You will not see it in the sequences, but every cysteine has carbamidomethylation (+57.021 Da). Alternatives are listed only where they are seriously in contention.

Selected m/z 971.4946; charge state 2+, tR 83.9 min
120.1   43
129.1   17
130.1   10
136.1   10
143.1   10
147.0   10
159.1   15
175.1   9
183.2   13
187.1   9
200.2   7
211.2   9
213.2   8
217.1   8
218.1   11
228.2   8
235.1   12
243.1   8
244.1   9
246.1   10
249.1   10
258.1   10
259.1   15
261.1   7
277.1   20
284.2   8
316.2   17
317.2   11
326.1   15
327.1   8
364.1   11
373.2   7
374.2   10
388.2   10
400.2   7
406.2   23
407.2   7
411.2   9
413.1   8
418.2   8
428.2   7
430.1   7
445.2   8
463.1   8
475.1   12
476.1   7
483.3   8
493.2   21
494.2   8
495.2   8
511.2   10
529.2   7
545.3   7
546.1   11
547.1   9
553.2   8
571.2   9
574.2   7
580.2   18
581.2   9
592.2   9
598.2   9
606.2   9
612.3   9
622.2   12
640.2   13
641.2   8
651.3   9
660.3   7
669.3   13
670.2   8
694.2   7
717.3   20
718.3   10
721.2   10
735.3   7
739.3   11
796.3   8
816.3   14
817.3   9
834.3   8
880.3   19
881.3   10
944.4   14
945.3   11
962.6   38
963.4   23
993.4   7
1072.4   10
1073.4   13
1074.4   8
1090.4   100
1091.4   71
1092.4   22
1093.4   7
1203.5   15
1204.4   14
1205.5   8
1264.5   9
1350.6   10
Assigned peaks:
ion	m/z
y1 +K	147.0
y4 +AFQ	493.2
y5 +S	580.2
y6 +H	717.3
y7 +Y	880.3
y8 +I	993.4
y9 +P	1090.4
y10 +L	1203.5
y11 +F	1350.6
b2 +VS	187.1
b4 +FE	463.1
b5 +E	592.2
b6 +F	739.3
y9-H2O	1072.4
y9-NH3	1073.4
b3-H2O	316.2
b4-H2O	445.2
b5-H2O	574.2
b6-H2O	721.2
b7-H2O	834.3
a2	159.1
precursor-H2O++	962.6
F immonium	120.1
Y immonium	136.1
y4 M+1	494.2
y5 M+1	581.2
y6 M+1	718.3
y7 M+1	881.3
y9-NH3 M+1	1074.4
y9 M+1	1091.4
y10 M+1	1204.4
Putative peptide: VSFEEFLPIYHSAFQK, 99%
Formula: C94H132N20O25 | Calculated monoisotopic mass: 1940.9672 Da | Error: +3.8 ppm | Source protein: EF-hand domain-containing protein (A0A913YBM6) | Protein positions: 86-101 | Order taken from the database: V1-S2, F3-E4, A13-Q15

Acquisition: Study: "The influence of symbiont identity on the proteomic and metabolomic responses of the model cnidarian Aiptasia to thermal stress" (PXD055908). Organism: Exaiptasia diaphana. Sample conditions: material: host tissue fraction (symbionts removed). Digested with trypsin. The peptide ions were fragmented by HCD; the mass spectrometer was Orbitrap Fusion Lumos. MS2 resolution: low (0.5 m/z tolerance).